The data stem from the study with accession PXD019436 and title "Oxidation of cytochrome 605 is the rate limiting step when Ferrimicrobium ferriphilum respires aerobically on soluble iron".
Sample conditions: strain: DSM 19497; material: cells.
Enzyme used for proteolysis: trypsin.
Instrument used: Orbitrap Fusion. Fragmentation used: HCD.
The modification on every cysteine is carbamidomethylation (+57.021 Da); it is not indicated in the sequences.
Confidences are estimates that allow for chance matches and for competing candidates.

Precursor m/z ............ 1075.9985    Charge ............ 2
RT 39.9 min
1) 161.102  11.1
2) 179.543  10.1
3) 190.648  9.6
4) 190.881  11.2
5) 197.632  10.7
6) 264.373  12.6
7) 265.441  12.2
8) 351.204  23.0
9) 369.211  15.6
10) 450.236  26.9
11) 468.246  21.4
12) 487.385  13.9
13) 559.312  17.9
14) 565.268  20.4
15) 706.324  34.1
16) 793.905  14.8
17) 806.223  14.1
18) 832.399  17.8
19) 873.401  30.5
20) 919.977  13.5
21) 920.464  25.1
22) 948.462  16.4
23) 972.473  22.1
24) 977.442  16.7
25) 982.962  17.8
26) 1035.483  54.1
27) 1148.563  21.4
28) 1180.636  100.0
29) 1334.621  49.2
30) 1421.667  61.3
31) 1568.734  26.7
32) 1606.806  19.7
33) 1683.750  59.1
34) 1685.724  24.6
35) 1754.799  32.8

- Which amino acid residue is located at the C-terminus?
  Lysine (K).

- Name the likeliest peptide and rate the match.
  EGPLADFSGQ[Deamidated]ISEINADQMK 0.95

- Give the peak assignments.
  b5-H2O (450.24), b5 (468.25), b6-H2O (565.27), y6 (706.32), y8 (948.46), y18++ (982.96), y9 (1035.48), y10 (1148.56), y12 (1334.62), y13 (1421.67), y14 (1568.73), y15 (1683.75), y16 (1754.80)